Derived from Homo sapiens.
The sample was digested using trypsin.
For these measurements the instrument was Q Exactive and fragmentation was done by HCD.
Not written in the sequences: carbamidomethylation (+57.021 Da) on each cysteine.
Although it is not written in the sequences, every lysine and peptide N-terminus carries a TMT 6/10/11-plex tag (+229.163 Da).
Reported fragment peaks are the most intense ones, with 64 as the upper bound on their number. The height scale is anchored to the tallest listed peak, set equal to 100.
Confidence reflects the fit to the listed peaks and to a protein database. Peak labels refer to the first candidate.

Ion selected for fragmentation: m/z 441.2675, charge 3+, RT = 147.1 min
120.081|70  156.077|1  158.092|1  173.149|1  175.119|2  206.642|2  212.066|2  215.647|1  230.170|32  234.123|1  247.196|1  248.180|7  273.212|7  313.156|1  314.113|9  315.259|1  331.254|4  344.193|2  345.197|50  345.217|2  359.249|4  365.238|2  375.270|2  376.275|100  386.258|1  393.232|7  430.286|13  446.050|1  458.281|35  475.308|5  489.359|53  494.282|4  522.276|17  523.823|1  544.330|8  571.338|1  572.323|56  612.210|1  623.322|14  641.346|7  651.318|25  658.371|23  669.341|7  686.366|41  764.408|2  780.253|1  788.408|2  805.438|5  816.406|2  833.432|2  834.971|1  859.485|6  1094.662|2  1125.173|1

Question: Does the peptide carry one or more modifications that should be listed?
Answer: No reportable modification.

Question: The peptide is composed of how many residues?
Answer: The peptide is 7 residues long.

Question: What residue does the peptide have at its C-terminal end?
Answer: Lysine (K)

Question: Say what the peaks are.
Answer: y1+ +K 376.275 | y2+ +I 489.359 | b1+ +D 345.197 | b2+ +L 458.281 | b3+ +N 572.323 | b4+ +N 686.366 | b5+ +F 833.432 | y1-NH3+ 359.249 | b4-NH3+ 669.341 | b5-NH3+ 816.406 | a2+ 430.286 | a3+ 544.330 | a4+ 658.371 | a5+ 805.438 | F immonium 120.081 | intact tag 230.170

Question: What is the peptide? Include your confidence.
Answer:
- DLNNFIK | 98%